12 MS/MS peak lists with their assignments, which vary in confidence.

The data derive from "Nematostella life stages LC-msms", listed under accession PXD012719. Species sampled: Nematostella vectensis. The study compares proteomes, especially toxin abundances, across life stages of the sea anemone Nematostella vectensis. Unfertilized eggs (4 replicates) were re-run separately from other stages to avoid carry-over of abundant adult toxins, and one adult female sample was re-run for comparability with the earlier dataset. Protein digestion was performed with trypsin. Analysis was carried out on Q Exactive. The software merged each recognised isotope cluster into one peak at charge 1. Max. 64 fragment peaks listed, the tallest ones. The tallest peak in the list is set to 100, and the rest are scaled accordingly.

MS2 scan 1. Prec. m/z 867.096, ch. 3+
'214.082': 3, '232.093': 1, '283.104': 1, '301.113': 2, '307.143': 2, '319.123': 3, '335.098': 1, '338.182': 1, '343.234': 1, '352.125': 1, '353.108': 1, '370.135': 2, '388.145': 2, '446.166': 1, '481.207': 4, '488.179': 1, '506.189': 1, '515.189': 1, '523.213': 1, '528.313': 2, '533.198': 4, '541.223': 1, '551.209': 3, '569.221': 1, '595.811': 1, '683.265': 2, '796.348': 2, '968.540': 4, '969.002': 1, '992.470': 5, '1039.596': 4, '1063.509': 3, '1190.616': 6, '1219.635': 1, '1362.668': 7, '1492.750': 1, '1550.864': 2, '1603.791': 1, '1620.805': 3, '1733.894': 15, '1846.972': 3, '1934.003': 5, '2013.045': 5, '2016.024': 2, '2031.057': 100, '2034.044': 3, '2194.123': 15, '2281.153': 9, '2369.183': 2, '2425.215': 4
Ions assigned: 307.143 = y2 +C[Carbamidomethyl]K, 481.207 = y4 +SS, 683.265 = y6 +SD, 796.348 = y7 +L, 1934.003 = y17, 2031.057 = y18 +P, 2194.123 = y19 +Y, 2281.153 = y20 +S, 2425.215 = y22 +GS, 232.093 = b3 +SSG, 319.123 = b4 +S, 569.221 = b6 +SY, 2013.045 = y18-H2O, 214.082 = b3-H2O, 301.113 = b4-H2O, 388.145 = b5-H2O, 551.209 = b6-H2O, 541.223 = a6
Call: SSGSSYPDVLKC[Carbamidomethyl]LKAPILSDSSC[Carbamidomethyl]K (0.40)

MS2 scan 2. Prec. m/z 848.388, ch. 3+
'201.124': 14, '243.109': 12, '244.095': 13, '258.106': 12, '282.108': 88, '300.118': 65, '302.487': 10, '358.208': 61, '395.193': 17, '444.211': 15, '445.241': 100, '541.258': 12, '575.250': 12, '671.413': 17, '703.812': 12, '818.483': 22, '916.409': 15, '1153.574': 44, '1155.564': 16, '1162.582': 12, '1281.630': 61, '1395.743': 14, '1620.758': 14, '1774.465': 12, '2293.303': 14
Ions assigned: 358.208 = y3 +PNK, 445.241 = y4 +S, 671.413 = y6 +LL, 818.483 = y7 +F, 201.124 = b2 +SL, 444.211 = b4 +QD, 575.250 = b5 +M, 916.409 = b8 +QNV
Call: SLQDMQNVMQ[Deamidated]EC[Carbamidomethyl]MQFLLSPNK isolated at M+1 (0.40) / SLQDMQNVMQEC[Carbamidomethyl]MQ[Deamidated]FLLSPNK isolated at M+1 (0.35) / SLQDMQN[Deamidated]VMQEC[Carbamidomethyl]MQFLLSPNK isolated at M+1 (0.10)

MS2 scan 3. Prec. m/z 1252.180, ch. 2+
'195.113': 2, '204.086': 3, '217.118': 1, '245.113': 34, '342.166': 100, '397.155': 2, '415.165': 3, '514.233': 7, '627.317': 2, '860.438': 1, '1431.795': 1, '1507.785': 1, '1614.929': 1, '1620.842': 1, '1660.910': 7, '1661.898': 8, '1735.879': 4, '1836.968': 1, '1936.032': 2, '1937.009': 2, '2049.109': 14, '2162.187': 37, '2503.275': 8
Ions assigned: 245.113 = y2 +PE, 342.166 = y3 +P, 1507.785 = b15, 1620.842 = b16 +I, 1735.879 = b17 +D, 1836.968 = b18 +T, 1936.032 = b19 +V, 2049.109 = b20 +L, 2162.187 = b21 +I, 195.113 = PP internal
Call: VVFSDAPVSNGVVHVIDTVLIPPE (0.90)
Calculated mass: 2502.3370 Da
Bonds covered: 8 of 23

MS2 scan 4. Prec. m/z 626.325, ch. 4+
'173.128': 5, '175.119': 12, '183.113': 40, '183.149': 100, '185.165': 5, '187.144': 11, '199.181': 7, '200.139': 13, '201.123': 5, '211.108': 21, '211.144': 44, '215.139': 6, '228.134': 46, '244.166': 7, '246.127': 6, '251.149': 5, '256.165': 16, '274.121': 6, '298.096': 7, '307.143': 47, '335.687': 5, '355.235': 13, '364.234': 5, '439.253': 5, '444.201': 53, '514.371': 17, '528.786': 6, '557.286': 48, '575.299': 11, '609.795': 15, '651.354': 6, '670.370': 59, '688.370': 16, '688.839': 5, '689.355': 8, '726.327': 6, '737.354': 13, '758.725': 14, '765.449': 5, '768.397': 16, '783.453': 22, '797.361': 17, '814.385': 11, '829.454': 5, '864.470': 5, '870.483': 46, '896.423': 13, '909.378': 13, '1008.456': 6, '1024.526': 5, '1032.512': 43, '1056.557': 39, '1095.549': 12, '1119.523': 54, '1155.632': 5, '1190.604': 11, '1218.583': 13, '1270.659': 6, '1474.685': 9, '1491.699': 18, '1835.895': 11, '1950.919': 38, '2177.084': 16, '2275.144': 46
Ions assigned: 307.143 = y2 +C[Carbamidomethyl]K, 444.201 = y3 +H, 557.286 = y4 +L, 670.370 = y5 +L, 335.687 = y5^2, 783.453 = y6 +I, 870.483 = y7 +S, 1056.557 = y8 +W, 528.786 = y8^2, 1155.632 = y9 +V, 1270.659 = y10 +D, 768.397 = y12^2 +HQ, 1835.895 = y14 +WN, 1950.919 = y15 +D, 1032.512 = y16^2 +L, 2177.084 = y17 +I, 758.725 = y18^3 +P, 228.134 = b2 +IN, 211.108 = b2-NH3, 200.139 = a2, 173.128 = SI-CO internal, 183.113 = SI-H2O internal, 183.149 = PI-CO internal, 201.123 = SI internal, 211.144 = PI internal, 251.149 = LH internal, 298.096 = HC[Carbamidomethyl] internal, 364.234 = LLH internal, 439.253 = PILD internal
Call: INPILDWNHQDVWSILLHC[Carbamidomethyl]K isolated at M+1 (0.99)
Calculated mass: 2500.2685 Da
Bonds covered: 15 of 19

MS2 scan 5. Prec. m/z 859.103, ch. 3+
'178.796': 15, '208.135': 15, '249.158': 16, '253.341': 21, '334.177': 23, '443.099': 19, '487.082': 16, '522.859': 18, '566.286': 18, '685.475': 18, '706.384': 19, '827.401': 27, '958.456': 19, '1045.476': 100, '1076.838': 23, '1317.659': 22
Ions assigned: 566.286 = y5, 827.401 = y7 +FN, 958.456 = y8 +M, 1045.476 = y9 +S, 334.177 = b3 +IYG, 1317.659 = b13, 249.158 = a2
Call: IYGVDGGLLNISDVISMFNGYQAK isolated at M+1 (0.90)
Calculated mass: 2573.2836 Da
Bonds covered: 6 of 23

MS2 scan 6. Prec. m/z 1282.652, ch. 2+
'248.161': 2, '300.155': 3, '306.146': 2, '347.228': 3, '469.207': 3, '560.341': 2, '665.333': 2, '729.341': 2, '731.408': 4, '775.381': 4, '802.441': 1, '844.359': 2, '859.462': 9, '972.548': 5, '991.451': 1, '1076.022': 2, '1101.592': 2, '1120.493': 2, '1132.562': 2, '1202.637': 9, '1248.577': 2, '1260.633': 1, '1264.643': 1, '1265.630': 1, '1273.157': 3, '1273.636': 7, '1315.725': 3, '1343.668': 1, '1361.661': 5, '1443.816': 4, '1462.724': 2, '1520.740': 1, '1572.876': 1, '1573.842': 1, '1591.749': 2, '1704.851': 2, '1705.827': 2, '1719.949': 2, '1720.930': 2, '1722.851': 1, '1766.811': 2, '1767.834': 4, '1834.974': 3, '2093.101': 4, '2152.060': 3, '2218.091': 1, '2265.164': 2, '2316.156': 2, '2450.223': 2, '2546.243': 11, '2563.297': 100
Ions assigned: 248.161 = y2 +TK, 347.228 = y3 +V, 560.341 = y6 +GGV, 731.408 = y8 +GN, 802.441 = y9 +A, 859.462 = y10 +G, 972.548 = y11 +L, 1101.592 = y12 +E, 1202.637 = y13 +T, 1315.725 = y14 +I, 1443.816 = y15 +K, 1572.876 = y16 +E, 1719.949 = y17 +F, 1834.974 = y18 +D, 1076.022 = y21^2 +SND, 1132.562 = y22^2 +L, 2450.223 = y24 +GE, 300.155 = b3 +IGE, 729.341 = b7, 844.359 = b8 +D, 991.451 = b9 +F, 1120.493 = b10 +E, 1248.577 = b11 +K, 1361.661 = b12 +I, 1462.724 = b13 +T, 1591.749 = b14 +E, 1704.851 = b15 +L, 2316.156 = b23, 1343.668 = b12-H2O, 1273.157 = precursor-H2O^2, 1273.636 = precursor-NH3^2, 2563.297 = precursor
Call: IGELSNDDFEKITELGAGNGGVVTK isolated at M+1 (0.99)
Calculated mass: 2562.2813 Da
Bonds covered: 17 of 24

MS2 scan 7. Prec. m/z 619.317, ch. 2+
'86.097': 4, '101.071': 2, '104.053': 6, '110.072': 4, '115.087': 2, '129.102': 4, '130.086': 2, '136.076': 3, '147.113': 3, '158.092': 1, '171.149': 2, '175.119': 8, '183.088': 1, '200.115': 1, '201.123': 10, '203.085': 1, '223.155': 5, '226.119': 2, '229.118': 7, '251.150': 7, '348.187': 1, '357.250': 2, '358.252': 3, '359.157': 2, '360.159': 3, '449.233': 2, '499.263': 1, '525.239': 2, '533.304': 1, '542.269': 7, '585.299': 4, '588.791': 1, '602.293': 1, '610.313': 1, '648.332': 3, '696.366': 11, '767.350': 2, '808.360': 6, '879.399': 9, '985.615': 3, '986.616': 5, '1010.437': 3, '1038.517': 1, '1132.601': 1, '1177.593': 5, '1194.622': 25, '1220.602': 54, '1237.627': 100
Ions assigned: 175.119 = y1 +R, 533.304 = y5, 696.366 = y6 +Y, 1038.517 = y9 +LND, 200.115 = b1 +[Carbamyl]-R, 542.269 = b4 +LND, 158.092 = y1-NH3, 525.239 = b4-NH3, 610.313 = precursor-H2O^2, 1237.627 = precursor, 86.097 = L/I immonium, 136.076 = Y immonium
Call: [Carbamyl]-RLNDYGTTVR (0.40)

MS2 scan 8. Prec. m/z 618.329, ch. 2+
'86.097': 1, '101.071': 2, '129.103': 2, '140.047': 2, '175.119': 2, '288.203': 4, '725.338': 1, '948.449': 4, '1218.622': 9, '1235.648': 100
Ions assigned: 175.119 = y1 +R, 288.203 = y2 +L, 948.449 = b8, 1235.648 = precursor, 86.097 = L/I immonium
Call: RAVHPEEELR (0.60)

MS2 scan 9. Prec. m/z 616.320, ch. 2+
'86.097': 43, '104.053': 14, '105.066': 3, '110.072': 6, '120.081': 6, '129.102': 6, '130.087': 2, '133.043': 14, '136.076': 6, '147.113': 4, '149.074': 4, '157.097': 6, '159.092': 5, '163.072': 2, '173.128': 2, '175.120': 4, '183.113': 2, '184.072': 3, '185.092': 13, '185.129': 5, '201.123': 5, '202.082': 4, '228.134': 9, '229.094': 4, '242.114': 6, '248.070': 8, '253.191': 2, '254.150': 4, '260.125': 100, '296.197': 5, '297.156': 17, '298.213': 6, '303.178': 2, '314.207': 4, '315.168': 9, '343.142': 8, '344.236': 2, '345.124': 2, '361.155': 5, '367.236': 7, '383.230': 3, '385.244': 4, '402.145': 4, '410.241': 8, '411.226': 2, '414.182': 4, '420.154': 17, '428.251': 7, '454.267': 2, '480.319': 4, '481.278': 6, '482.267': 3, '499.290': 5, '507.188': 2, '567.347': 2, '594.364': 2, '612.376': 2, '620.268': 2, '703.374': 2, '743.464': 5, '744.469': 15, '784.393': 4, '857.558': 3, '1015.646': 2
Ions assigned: 163.072 = y2 +SG, 260.125 = y3 +P, 420.154 = y4 +C[Carbamidomethyl], 507.188 = y5 +S, 620.268 = y6 +L, 228.134 = b2 +LN, 315.168 = b3 +S, 428.251 = b4 +I, 612.376 = b6 +LA, 242.114 = y3-H2O, 402.145 = y4-H2O, 297.156 = b3-H2O, 410.241 = b4-H2O, 411.226 = b4-NH3, 594.364 = b6-H2O, 157.097 = PS-CO internal, 173.128 = SI-CO internal, 183.113 = SI-H2O internal, 184.072 = NS-H2O internal, 185.092 = PS internal, 185.129 = LA internal, 201.123 = SI internal, 202.082 = NS internal, 248.070 = SC[Carbamidomethyl] internal, 296.197 = SIL-H2O internal, 298.213 = ILA internal, 314.207 = SIL internal, 343.142 = LSC[Carbamidomethyl]-H2O internal, 345.124 = SC[Carbamidomethyl]P internal, 361.155 = LSC[Carbamidomethyl] internal, 385.244 = SILA internal, 86.097 = L/I immonium, 133.043 = C(cam) immonium
Call: LNSILALSC[Carbamidomethyl]PSG (0.95)
Calculated mass: 1230.6278 Da
Bonds covered: 8 of 11

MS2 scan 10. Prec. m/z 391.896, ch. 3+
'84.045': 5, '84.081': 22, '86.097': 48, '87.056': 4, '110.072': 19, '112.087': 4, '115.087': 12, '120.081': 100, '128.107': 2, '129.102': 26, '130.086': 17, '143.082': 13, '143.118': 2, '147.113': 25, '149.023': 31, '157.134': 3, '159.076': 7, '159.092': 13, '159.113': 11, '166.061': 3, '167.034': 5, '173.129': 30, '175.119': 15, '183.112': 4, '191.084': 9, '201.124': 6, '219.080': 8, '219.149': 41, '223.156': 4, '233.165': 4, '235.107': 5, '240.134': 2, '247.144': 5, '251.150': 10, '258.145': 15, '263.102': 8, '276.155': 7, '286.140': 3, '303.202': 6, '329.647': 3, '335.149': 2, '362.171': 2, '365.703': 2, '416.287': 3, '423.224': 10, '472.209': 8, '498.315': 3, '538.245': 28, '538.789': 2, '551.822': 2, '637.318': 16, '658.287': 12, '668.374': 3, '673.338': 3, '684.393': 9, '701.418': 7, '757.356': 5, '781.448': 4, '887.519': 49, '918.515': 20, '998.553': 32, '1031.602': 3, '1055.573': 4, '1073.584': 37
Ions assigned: 147.113 = y1 +K, 303.202 = y3 +GV, 416.287 = y4 +L, 668.374 = y6 +DH, 918.515 = y8 +HL, 1031.602 = y9 +L, 551.822 = y10^2 +A, 143.082 = b2 +AA, 129.102 = y1-H2O, 130.086 = y1-NH3, 115.087 = a2, 84.081 = K-NH3 immonium, 86.097 = L/I immonium, 110.072 = H immonium
Call: AALHLDHLGVK (0.98)
Calculated mass: 1172.6666 Da
Bonds covered: 7 of 10

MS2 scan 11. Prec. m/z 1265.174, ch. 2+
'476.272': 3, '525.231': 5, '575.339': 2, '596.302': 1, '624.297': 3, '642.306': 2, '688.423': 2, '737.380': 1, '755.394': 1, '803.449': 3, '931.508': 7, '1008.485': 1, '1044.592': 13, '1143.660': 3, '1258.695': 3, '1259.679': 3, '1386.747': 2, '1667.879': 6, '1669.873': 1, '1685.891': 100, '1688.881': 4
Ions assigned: 476.272 = y4, 575.339 = y5 +V, 688.423 = y6 +I, 803.449 = y7 +D, 931.508 = y8 +Q, 1044.592 = y9 +I, 1143.660 = y10 +V, 1258.695 = y11 +D, 1386.747 = y12 +Q, 1685.891 = y15 +EGL, 1667.879 = y15-H2O
Call: IAEVGARM[Oxidation]EGLQDVIQDIVSEIK (0.90)
Calculated mass: 2528.3156 Da
Bonds covered: 10 of 22

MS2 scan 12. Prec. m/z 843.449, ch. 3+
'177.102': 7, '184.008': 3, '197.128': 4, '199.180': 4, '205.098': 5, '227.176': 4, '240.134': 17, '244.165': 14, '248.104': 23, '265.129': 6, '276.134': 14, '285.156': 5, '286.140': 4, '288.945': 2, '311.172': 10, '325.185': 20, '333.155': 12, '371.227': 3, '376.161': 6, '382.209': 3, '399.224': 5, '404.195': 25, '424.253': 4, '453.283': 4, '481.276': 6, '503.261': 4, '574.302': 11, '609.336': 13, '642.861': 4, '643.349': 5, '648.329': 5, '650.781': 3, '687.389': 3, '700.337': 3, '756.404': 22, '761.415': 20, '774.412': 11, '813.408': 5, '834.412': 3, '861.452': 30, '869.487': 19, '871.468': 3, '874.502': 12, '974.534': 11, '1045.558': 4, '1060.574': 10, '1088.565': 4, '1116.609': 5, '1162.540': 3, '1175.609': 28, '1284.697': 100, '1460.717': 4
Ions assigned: 244.165 = y2 +PK, 404.195 = y3 +C[Carbamidomethyl], 503.261 = y4 +V, 574.302 = y5 +A, 687.389 = y6 +L, 774.412 = y7 +S, 861.452 = y8 +S, 974.534 = y9 +I, 1045.558 = y10 +A, 1116.609 = y11 +A, 1284.697 = y13 +PA, 642.861 = y13^2, 248.104 = b2 +[Carbamyl]-GF, 376.161 = b3 +Q, 700.337 = b6 +PVQ, 756.404 = y7-H2O, 197.128 = PV internal, 240.134 = PAA internal, 276.134 = FQ internal, 285.156 = VQG internal, 311.172 = PAAA internal, 325.185 = QPV internal, 371.227 = SLAV internal, 382.209 = PVQG internal, 424.253 = PAAAI internal, 481.276 = PVQGV internal, 609.336 = PVQGVQ internal
Call: [Carbamyl]-GFQPVQGVQFIPAAAISSLAVC[Carbamidomethyl]PK (0.80)